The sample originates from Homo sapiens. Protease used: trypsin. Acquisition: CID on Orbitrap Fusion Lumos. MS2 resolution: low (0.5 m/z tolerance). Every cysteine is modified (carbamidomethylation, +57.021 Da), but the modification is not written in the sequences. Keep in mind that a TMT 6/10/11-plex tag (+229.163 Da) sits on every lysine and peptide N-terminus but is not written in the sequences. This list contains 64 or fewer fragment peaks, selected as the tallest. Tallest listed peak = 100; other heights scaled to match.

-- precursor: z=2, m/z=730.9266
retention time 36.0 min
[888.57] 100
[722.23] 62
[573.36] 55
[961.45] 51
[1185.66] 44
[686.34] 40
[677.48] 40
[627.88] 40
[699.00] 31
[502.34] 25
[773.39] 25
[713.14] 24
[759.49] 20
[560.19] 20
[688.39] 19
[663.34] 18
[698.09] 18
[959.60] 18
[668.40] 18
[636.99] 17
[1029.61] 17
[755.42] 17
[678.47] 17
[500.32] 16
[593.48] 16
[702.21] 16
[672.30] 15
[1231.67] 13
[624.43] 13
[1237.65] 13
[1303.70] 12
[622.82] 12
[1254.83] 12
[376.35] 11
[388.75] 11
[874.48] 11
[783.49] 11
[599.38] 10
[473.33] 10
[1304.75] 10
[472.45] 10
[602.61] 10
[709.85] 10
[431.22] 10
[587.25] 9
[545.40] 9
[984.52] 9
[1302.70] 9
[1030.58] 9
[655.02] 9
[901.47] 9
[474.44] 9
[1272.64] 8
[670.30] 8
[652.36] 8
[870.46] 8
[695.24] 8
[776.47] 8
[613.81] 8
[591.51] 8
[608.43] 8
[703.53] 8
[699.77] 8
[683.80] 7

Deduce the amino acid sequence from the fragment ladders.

Precursor m/z = 730.9266, charge = 2+, neutral mass = 1459.839 Da.

Reading the y ions from the C-terminus, with water plus a proton (19.018) as the start:
y1 376.35: +357.33 = K(+229.16)
y3 591.51: +215.16 = a gap (could be N + T, or Q + S, in either order)
y4 678.47: +86.96 = S
y6 888.57: +210.10 = a gap (could be L/I + P, in either order)
y7 959.60: +71.03 = A
Delta (MH+ - last y): 501.25 = a gap of unknown composition

With a proton (1.007) as the starting point, the b ladder from the N-terminus reads:
b2 431.22: +430.21 = a gap (could be N + S, after taking off the terminal +229.16, in either order)
b3 502.34: +71.12 = A
b4 573.36: +71.02 = A
b5 670.30: +96.94 = P
b6 783.49: +113.19 = L/I
b7 870.46: +86.97 = S
b8 984.52: +114.06 = N
Delta mass, final b ion to full peptide (MH+ minus water): 458.32 = a gap (could be K(+229.16) + T, in either order)

The complement of y 376.35 lies 100.98 from b 984.52: T

Putting the steps together: (430.21 Da)AAPLSNTK. This is not a full sequence. L is written for L/I.

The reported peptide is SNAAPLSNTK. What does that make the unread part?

430.21 = (tmt)-SN (calculated 430.238)
Calculated mass 1459.840 Da; observed 1459.839 Da.

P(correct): 0.99
Peaks accounted for: 376.35 = y_1; 431.22 = b_2; 502.34 = b_3; 545.40 = a_4; 573.36 = b_4; 591.51 = y_3; 652.36 = b_5-H2O; 670.30 = b_5; 678.47 = y_4; 722.23 = parent-H2O²⁺; 783.49 = b_6; 870.46 = b_7; 888.57 = y_6; 959.60 = y_7; 984.52 = b_8